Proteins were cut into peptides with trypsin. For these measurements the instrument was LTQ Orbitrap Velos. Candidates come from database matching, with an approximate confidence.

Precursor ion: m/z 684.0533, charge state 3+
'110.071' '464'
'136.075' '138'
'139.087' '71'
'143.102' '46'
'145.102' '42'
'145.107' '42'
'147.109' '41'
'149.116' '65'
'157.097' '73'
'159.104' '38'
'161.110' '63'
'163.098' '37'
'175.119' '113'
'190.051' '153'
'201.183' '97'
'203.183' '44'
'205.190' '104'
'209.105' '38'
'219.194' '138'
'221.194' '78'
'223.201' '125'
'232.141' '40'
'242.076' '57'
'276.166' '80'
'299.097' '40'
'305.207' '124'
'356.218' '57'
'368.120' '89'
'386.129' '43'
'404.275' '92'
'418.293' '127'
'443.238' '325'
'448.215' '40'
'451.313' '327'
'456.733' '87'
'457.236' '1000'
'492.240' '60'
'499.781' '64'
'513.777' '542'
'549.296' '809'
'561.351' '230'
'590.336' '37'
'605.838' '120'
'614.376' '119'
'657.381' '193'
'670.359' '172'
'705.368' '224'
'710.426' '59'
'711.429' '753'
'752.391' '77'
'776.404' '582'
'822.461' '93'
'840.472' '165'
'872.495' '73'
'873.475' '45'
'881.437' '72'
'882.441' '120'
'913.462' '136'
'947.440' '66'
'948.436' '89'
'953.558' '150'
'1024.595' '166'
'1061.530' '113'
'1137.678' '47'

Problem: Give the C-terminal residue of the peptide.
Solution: Lysine, written K.

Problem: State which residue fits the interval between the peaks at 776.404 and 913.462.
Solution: The gap is 137.058, which matches histidine (H), residue mass 137.059.

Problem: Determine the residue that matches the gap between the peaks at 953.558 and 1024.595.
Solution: Observed difference: 71.037. Matching residue: alanine (A). Residue mass: 71.037.

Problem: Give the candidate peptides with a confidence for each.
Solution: (itraq8)-VGEDAHLALEPYK(itraq8) - 0.99

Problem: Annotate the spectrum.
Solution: 451.313 y1, 614.376 y2, 711.429 y3, 356.218 y3^2, 840.472 y4, 953.558 y5, 1024.595 y6, 1137.678 y7, 404.275 b1, 590.336 b3, 705.368 b4, 776.404 b5, 913.462 b6, 457.236 b6^2, 513.777 b7^2, 549.296 b8^2, 605.838 b9^2, 670.359 b10^2, 822.461 y4-18, 110.071 imm(H), 136.075 imm(Y)

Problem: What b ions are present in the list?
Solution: b1, b3, b4, b5, b6, b7, b8, b9 and b10.

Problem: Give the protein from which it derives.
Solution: Ferredoxin--nitrite reductase, chloroplastic (PTTT1_LOCUS13892, A0A8J9SIH4), residues 448 to 460.

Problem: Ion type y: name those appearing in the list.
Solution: y1, y2, y3, y4, y5, y6 and y7.